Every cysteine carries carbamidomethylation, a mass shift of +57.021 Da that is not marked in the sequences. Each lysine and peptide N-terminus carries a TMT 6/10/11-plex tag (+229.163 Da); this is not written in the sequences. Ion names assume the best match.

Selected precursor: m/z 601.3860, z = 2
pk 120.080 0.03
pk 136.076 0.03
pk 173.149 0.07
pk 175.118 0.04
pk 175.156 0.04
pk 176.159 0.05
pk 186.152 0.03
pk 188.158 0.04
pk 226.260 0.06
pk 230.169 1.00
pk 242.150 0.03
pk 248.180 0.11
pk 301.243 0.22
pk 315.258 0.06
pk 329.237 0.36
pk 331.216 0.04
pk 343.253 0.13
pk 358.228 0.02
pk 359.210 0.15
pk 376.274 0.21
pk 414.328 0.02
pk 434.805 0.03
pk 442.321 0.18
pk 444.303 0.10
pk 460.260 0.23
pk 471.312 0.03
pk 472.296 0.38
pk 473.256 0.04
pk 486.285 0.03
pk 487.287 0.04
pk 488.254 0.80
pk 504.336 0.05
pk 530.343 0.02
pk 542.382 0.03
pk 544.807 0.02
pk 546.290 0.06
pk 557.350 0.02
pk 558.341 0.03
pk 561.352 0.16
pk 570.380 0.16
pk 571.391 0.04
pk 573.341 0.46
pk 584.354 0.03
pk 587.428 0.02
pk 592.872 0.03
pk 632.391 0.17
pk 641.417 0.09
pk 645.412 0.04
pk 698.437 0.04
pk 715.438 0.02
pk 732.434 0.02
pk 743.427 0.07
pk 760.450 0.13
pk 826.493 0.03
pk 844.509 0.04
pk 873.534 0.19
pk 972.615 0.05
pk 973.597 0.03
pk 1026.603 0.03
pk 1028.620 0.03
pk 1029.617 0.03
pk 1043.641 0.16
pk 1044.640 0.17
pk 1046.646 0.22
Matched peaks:
cleaved tag: 230.17
a1+: 301.24
b1+: 329.24
y1+: 376.27
a2+: 414.33
b2+: 442.32
y2+: 504.34
a3+: 542.38
y3+: 561.35
b3+: 570.38
precursor-NH3++: 592.87
y4+: 632.39
b4+: 641.42
b5+: 698.44
y5-NH3+: 743.43
y5+: 760.45
b6+: 826.49
y6+: 873.53
Likeliest peptide: VIQAGQK 99%
Error: -1.8 ppm
Matched intensity: 43%
Cleavages seen: 6 of 6
Species: Homo sapiens
Observed mass: 1200.757 Da

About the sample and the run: In terms of species, the sample is from Homo sapiens. Sample conditions: strain: SaOS-2; material: osteosarcoma cells; tmt mix: MST4 overexpression and empty vector control, three replicates each. Digestion enzyme: trypsin. For these measurements the instrument was Orbitrap Fusion and fragmentation was done by HCD.